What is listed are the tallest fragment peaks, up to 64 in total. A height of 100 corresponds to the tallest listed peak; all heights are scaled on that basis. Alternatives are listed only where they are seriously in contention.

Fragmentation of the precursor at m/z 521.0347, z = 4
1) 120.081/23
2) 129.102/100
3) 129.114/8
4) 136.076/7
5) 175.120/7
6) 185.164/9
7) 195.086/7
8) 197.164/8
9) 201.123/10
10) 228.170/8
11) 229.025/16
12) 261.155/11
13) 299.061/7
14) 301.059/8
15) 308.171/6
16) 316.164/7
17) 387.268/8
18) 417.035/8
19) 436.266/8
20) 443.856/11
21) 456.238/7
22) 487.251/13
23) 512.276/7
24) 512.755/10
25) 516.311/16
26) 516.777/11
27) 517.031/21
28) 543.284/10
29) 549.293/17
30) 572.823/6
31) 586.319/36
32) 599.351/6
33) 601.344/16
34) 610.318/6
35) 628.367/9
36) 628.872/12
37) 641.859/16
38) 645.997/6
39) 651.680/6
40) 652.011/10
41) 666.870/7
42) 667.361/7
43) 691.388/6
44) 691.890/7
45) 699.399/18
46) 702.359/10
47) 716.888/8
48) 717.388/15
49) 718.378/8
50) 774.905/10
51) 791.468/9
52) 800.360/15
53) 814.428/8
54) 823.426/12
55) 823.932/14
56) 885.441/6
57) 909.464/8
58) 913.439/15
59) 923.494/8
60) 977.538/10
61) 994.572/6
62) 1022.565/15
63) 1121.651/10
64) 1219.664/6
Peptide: KLGHPDTLNQGEFKELVR
Assignment confidence: firm
Also possible: none close
Monoisotopic mass: 2080.1065 Da
Error: +1.5 ppm
Protein match: Protein S100-A9 (S100A9, P06702)
Position in protein: 25-42
Species: Homo sapiens
Measured neutral mass: 2080.110 Da
Residues whose order the peaks leave open: L2-H4, N9-Q10, G11-E12, F13-K14, L16-V17
Matched peaks:
1) 120.081/23 imm(F)
2) 129.102/100 unassigned
3) 129.114/8 imm(R)
4) 136.076/7 unassigned
5) 175.120/7 y1
6) 185.164/9 unassigned
7) 195.086/7 unassigned
8) 197.164/8 unassigned
9) 201.123/10 unassigned
10) 228.170/8 unassigned
11) 229.025/16 unassigned
12) 261.155/11 unassigned
13) 299.061/7 unassigned
14) 301.059/8 unassigned
15) 308.171/6 int LGH
16) 316.164/7 b6-NH3++
17) 387.268/8 y3
18) 417.035/8 unassigned
19) 436.266/8 b4
20) 443.856/11 unassigned
21) 456.238/7 unassigned
22) 487.251/13 unassigned
23) 512.276/7 unassigned
24) 512.755/10 unassigned
25) 516.311/16 y4
26) 516.777/11 parent-NH3++++
27) 517.031/21 parent-NH3++++ iso1
28) 543.284/10 unassigned
29) 549.293/17 y14+++
30) 572.823/6 unassigned
31) 586.319/36 unassigned
32) 599.351/6 unassigned
33) 601.344/16 unassigned
34) 610.318/6 y10++
35) 628.367/9 unassigned
36) 628.872/12 unassigned
37) 641.859/16 unassigned
38) 645.997/6 unassigned
39) 651.680/6 y17+++
40) 652.011/10 y17+++ iso1
41) 666.870/7 y11++
42) 667.361/7 unassigned
43) 691.388/6 unassigned
44) 691.890/7 unassigned
45) 699.399/18 unassigned
46) 702.359/10 unassigned
47) 716.888/8 unassigned
48) 717.388/15 y12++
49) 718.378/8 unassigned
50) 774.905/10 y13++
51) 791.468/9 y6
52) 800.360/15 unassigned
53) 814.428/8 y14-H2O++
54) 823.426/12 y14++
55) 823.932/14 y14++ iso1
56) 885.441/6 unassigned
57) 909.464/8 unassigned
58) 913.439/15 unassigned
59) 923.494/8 unassigned
60) 977.538/10 y8
61) 994.572/6 unassigned
62) 1022.565/15 unassigned
63) 1121.651/10 unassigned
64) 1219.664/6 y10

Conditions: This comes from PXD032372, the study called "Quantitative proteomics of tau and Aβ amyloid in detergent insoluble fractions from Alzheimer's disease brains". Material from Homo sapiens was analysed. Recorded for this sample: material: frontal cortex; clinical group: Alzheimer's disease. Digest: Lys-N. The instrument in this experiment was Orbitrap Eclipse; ions were fragmented by HCD.